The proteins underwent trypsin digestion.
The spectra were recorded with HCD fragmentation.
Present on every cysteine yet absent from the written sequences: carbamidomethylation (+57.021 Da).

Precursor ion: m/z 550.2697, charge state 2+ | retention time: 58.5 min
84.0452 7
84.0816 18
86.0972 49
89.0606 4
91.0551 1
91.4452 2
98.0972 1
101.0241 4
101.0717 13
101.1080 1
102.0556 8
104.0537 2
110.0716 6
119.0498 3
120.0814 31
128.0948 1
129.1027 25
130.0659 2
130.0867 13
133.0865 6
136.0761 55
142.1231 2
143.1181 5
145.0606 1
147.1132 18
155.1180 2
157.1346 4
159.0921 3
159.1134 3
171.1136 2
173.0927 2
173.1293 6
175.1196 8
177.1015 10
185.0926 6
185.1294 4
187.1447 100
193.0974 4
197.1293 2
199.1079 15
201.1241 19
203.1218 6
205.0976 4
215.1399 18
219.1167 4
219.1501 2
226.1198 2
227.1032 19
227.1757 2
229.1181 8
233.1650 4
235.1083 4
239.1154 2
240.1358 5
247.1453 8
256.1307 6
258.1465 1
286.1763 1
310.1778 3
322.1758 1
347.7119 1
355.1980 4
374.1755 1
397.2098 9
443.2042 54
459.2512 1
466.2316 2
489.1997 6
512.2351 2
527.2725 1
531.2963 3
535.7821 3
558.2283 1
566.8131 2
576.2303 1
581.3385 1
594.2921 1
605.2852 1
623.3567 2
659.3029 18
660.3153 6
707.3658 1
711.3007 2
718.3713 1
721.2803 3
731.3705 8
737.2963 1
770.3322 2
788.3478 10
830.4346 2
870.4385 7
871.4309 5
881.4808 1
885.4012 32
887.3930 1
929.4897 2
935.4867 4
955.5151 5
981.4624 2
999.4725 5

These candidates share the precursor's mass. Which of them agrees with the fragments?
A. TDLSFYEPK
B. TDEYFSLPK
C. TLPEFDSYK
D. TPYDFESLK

Candidate C.

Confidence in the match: 99%
Marked peaks: 147.1132: y1 +K; 310.1778: y2 +Y; 397.2098: y3 +S; 512.2351: y4 +D; 659.3029: y5 +F; 788.3478: y6 +E; 885.4012: y7 +P; 443.2042: y7++; 215.1399: b2 +TL; 129.1027: y1-H2O; 130.0867: y1-NH3; 770.3322: y6-H2O; 981.4624: y8-NH3; 197.1293: b2-H2O; 187.1447: a2; 199.1079: int. PE-CO; 227.1032: int. PE; 489.1997: int. PEFD; 576.2303: int. PEFDS; 84.0452: immonium E-H2O; 84.0816: immonium K-NH3; 86.0972: immonium L/I; 101.1080: immonium K; 102.0556: immonium E; 120.0814: immonium F; 136.0761: immonium Y